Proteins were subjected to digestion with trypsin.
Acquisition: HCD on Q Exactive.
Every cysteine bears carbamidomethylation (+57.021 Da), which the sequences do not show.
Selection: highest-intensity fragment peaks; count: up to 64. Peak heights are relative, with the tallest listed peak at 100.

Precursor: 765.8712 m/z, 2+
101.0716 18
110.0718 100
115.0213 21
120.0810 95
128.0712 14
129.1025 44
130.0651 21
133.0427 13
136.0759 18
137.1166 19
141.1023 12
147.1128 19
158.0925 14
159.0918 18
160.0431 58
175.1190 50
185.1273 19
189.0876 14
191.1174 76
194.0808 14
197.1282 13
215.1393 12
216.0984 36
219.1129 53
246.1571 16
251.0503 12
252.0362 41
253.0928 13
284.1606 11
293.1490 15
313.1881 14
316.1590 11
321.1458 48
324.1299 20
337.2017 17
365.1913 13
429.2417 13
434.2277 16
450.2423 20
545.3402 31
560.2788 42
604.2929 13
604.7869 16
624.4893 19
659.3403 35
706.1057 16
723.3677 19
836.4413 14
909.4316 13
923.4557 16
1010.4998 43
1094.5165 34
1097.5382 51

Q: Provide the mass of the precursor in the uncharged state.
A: 1529.728 Da, calculated as (m/z − 1.00728) × 2.

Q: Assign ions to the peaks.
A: y(1) +R[Label:13C(6)15N(4)] 185.1273 | y(2) +Q 313.1881 | y(3) +H 450.2423 | y(5) +CI 723.3677 | y(6) +L 836.4413 | y(8) +SS 1010.4998 | y(9) +S 1097.5382 | b(2) +AF 219.1129 | y(10)-H2O++ 604.2929 | y(10)-NH3++ 604.7869 | a(2) 191.1174 | immonium Q 101.0716 | immonium H 110.0718 | immonium F 120.0810 | immonium C(cam) 133.0427

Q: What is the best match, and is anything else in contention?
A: AFSQSSSLCIHQR[Label:13C(6)15N(4)] (0.99)

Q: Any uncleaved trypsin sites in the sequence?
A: Count: 0.

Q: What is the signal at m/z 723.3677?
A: The peak at m/z 723.3677 comes from y(5), that is, the last 5 residues (CIHQR), charge 1+.

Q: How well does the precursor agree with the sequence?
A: The calculated m/z is 765.8715, so the error is -0.4 ppm.

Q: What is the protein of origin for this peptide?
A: Zinc finger protein 664 (ZNF664, Q8N3J9), residues 179 to 191.